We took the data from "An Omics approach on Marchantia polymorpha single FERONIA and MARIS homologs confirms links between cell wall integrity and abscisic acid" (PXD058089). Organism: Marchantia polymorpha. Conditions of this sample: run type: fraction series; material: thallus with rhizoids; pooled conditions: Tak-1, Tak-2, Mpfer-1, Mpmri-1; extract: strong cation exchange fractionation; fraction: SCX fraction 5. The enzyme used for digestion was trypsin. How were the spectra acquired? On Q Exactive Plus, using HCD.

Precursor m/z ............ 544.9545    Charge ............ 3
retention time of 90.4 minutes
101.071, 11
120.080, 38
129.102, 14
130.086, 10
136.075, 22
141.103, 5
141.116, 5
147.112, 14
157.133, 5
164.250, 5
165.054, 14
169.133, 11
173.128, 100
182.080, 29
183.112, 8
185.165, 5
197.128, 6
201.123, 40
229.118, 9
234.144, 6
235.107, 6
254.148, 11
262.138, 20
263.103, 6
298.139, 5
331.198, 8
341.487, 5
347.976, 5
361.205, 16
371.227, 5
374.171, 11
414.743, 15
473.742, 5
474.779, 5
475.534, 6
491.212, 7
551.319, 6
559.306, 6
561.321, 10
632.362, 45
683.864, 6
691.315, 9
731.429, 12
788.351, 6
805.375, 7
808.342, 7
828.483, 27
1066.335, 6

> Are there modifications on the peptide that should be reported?
No, nothing to report.

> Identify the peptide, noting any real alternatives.
TVLDFDNPVASLVDK
ID confidence: high

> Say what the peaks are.
mz,ion
120.080,Imm-F
129.102,y1-H2O
130.086,y1-NH3
147.112,y1
169.133,int. PV-CO
173.128,a2
183.112,b2-H2O
197.128,int. PV
201.123,b2
229.118,int. LD
235.107,int. DF-CO
262.138,y2
263.103,int. DF
361.205,y3
371.227,int. VASL
414.743,y8 2+
491.212,int. LDFD
561.321,y5
632.362,y6
731.429,y7
788.351,b7-NH3
805.375,b7
828.483,y8

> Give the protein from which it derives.
Lipoxygenase (AXG93_223s1240, A0A176W5H8), residues 112 to 126; it is shared, with other genes numbering 1.

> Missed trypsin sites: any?
No missed sites.